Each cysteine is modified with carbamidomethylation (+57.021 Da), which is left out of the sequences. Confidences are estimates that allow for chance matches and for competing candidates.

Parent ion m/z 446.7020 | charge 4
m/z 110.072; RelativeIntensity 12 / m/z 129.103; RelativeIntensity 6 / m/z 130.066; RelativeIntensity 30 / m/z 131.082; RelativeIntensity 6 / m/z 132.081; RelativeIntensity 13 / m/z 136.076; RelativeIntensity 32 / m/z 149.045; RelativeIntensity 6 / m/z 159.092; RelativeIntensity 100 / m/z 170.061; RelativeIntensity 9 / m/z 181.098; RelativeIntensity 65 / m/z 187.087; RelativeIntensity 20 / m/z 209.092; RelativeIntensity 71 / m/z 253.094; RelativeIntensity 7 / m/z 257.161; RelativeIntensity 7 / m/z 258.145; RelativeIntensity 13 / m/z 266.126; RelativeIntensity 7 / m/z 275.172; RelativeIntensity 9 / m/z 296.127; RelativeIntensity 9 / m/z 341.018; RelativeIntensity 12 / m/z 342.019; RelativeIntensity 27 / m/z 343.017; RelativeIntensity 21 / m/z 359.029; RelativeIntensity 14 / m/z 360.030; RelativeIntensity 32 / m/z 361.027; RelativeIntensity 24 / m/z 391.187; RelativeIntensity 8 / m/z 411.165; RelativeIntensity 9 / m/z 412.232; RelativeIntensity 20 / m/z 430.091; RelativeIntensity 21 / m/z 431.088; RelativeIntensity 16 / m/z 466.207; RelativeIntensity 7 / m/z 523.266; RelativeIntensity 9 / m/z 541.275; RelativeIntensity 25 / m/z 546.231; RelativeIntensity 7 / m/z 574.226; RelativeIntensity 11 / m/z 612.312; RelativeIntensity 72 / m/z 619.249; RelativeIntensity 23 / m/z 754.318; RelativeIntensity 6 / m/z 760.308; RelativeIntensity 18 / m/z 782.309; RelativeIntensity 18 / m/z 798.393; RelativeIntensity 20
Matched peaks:
ion	m/z
immonium W	159.09
y5	612.31
b2-H2O	209.09
y4^3+	181.10
immonium Y	136.08
y4	541.28
b6-H2O	619.25
y3	412.23
y6	798.39
b7-H2O	782.31
y2-NH3	258.15
immonium H	110.07
y2	275.17
SAHD internal	411.17
b3-H2O	296.13
y4-H2O	523.27
y6-NH3^2+	391.19
HD internal	253.09
AEHQ internal	466.21
HQ internal	266.13
y2-H2O	257.16
y1-H2O	129.10
Proposed sequence: EPSAHDYWWAEHQK
Assignment confidence: fairly confident
PTMs: none; Molecular formula: C82H106N22O24; Mass error: +2.2 ppm; Explained intensity: 65%; Bond coverage: 5 of 13; Source protein: DNA-dependent metalloprotease SPRTN (SPRTN, Q9H040); Taxon: Homo sapiens; Observed mass: 1782.779 Da; Order taken from the database: E1-W8, Q13-K14

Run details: Organism: Homo sapiens. Proteins were proteolysed with trypsin. Fragmented by HCD.